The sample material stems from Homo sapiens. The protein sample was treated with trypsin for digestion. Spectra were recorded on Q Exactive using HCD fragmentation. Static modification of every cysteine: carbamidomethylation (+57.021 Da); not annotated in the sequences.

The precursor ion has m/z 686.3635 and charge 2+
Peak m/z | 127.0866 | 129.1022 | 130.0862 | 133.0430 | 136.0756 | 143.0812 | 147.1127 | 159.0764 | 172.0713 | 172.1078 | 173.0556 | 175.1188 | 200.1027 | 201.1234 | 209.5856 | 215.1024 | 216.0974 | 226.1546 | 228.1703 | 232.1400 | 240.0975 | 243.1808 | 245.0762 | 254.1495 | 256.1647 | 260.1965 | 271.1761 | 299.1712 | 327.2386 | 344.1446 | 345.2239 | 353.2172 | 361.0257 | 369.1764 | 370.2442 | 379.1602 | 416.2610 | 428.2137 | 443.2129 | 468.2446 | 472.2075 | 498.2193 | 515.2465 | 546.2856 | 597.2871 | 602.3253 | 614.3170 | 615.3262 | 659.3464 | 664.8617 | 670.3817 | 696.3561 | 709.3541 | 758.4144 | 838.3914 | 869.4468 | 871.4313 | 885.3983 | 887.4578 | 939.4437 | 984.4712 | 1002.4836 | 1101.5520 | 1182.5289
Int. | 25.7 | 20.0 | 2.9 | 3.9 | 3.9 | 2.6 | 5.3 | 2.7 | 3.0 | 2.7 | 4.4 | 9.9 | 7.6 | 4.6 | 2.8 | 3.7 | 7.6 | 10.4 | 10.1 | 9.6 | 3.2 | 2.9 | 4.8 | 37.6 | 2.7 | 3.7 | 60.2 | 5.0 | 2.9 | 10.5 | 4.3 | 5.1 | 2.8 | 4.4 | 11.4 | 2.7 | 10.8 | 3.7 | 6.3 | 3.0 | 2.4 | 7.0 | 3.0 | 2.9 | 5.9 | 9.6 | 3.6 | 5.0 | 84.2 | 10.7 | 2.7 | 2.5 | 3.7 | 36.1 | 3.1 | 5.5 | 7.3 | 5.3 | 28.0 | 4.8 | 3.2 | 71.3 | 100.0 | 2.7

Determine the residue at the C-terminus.
Arginine [R].

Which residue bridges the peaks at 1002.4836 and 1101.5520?
The spacing comes out at 99.0684. That corresponds to valine (V), residue mass 99.0684.

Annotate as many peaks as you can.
{"175.1188": "y_1", "232.1400": "y_2", "345.2239": "y_3", "416.2610": "y_4", "602.3253": "y_6", "659.3464": "y_7", "758.4144": "y_8", "887.4578": "y_9", "1002.4836": "y_10", "1101.5520": "y_11", "615.3262": "y_12²⁺", "143.0812": "b_1", "271.1761": "b_2", "370.2442": "b_3", "614.3170": "b_5", "869.4468": "y_9-H2O", "984.4712": "y_10-H2O", "254.1495": "b_2-NH3", "353.2172": "b_3-NH3", "468.2446": "b_4-NH3", "597.2871": "b_5-NH3", "696.3561": "b_6-NH3", "939.4437": "b_9-NH3", "243.1808": "a_2", "215.1024": "internal VD", "228.1703": "internal KV", "245.0762": "internal DE", "344.1446": "internal VDE", "443.2129": "internal VDEV"}

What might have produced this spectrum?
(carb)-VKVDEVGGEALGR (90%)